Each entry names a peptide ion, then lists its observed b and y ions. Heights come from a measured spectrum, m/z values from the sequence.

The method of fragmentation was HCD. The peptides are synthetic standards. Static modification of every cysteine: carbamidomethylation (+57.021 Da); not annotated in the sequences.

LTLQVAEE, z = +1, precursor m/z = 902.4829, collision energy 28
148.060   100 y1
215.139   190 b2
277.103   70 y2
447.209   150 y4
456.282   769 b4
555.350   999 b5
575.267   250 y5
626.387   529 b6
688.351   110 y6
755.430   460 b7

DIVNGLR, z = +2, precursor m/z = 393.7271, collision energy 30
175.119   110 y1
229.118   190 b2
288.203   20 y2
345.224   90 y3
459.267   460 y4
558.336   999 y5

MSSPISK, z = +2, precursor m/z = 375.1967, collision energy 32
147.113   150 y1
219.080   130 b2
222.644   130 y4²⁺
234.145   999 y2
266.160   10 y5²⁺
306.112   20 b3
347.229   120 y3
444.282   889 y4
531.314   370 y5
618.346   859 y6

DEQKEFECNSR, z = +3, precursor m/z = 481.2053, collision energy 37
175.119   210 y1
245.077   220 b2
262.151   260 y2
268.616   40 y4²⁺
373.135   80 b3
376.194   460 y3
501.230   20 b4
535.240   90 y8²⁺
536.225   999 y4
599.269   10 y9²⁺
630.273   150 b5
665.267   420 y5
777.341   60 b6
812.336   370 y6
941.378   330 y7
1069.473   20 y8